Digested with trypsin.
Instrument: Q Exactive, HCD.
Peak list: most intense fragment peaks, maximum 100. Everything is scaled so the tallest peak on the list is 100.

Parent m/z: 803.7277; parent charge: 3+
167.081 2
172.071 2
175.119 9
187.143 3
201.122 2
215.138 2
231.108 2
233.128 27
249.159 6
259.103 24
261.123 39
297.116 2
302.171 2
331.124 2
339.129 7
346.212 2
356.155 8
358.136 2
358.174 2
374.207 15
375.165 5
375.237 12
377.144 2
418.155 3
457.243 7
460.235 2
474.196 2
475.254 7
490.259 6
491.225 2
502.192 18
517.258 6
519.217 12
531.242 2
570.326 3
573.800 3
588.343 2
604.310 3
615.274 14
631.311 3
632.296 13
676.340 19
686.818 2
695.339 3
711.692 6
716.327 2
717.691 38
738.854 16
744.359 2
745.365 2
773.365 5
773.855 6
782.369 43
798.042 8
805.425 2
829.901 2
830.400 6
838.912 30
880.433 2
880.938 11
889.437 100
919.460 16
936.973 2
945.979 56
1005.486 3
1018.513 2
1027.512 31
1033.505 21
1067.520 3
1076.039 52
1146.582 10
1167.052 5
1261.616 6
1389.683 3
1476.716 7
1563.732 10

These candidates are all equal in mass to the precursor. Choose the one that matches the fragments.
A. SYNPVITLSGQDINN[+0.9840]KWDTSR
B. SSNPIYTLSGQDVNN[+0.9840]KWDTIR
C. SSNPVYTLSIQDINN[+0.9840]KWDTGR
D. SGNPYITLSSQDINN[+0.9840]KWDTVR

Option D, SGNPYITLSSQDINN[+0.9840]KWDTVR. Matched fragment ions of the b and y series: 1 for A, 8 for B, 1 for C and 27 for D.

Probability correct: 98%
Ion assignments:
  175.12 y1
  375.24 y3
  490.26 y4
  676.34 y5
  919.46 y7
  460.24 y7 2+
  1033.51 y8
  517.26 y8 2+
  1146.58 y9
  573.80 y9 2+
  1261.62 y10
  631.31 y10 2+
  1389.68 y11
  695.34 y11 2+
  1476.72 y12
  738.85 y12 2+
  1563.73 y13
  782.37 y13 2+
  838.91 y14 2+
  889.44 y15 2+
  945.98 y16 2+
  1027.51 y17 2+
  1076.04 y18 2+
  717.69 y18 3+
  259.10 b3
  356.16 b4
  519.22 b5
  632.30 b6
  686.82 y11-NH3 2+
  773.37 y13-H2O 2+
  773.86 y13-NH3 2+
  829.90 y14-H2O 2+
  830.40 y14-NH3 2+
  880.43 y15-H2O 2+
  936.97 y16-H2O 2+
  1018.51 y17-H2O 2+
  1067.52 y18-NH3 2+
  339.13 b4-NH3
  502.19 b5-NH3
  615.27 b6-NH3
  716.33 b7-NH3
  231.11 a3
  491.23 a5
  604.31 a6
  798.04 p-NH3 3+
  172.07 int GN
  187.14 int IT-CO
  201.12 int LS
  215.14 int IT
  233.13 int PY-CO
  261.12 int PY
  302.17 int TLS
  331.12 int SQD
  374.21 int PYI
  375.17 int NPY
  418.16 int SSQD
  475.25 int PYIT